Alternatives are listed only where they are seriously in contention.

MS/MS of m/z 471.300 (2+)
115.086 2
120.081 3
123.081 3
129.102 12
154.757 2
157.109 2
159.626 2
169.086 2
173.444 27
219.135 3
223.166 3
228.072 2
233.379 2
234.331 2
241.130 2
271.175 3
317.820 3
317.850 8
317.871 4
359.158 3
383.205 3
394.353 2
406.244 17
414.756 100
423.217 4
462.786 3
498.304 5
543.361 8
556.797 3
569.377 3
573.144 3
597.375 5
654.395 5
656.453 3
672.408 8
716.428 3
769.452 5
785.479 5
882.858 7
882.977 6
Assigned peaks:
271.175 y2-NH3
462.786 prec-NH3 2+
498.304 b4
543.361 y5
569.377 a5
597.375 b5
654.395 b6
656.453 y6
785.479 y7
Putative peptide: RELVVGRI
Reliability: probable
Calculated mass: 940.5818 Da
Matched intensity: 14%
Cleavages seen: 6 of 7
Order not fixed by the main ion series: R7-I8

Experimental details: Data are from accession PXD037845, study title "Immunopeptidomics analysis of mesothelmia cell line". Species of origin: Homo sapiens. HLA class I immunopeptidome of a patient-derived epithelioid mesothelioma cell line, explored to find candidate tumor antigens (cancer testis antigens, endogenous retrovirus-derived and modified peptides) for vaccines. HLA-I peptides were immunoprecipitated from one cell line and fractionated into 10 pooled RP-HPLC fractions, each analysed by LC-MS/MS. No protease was used to prepare these peptides. Run on Orbitrap Fusion.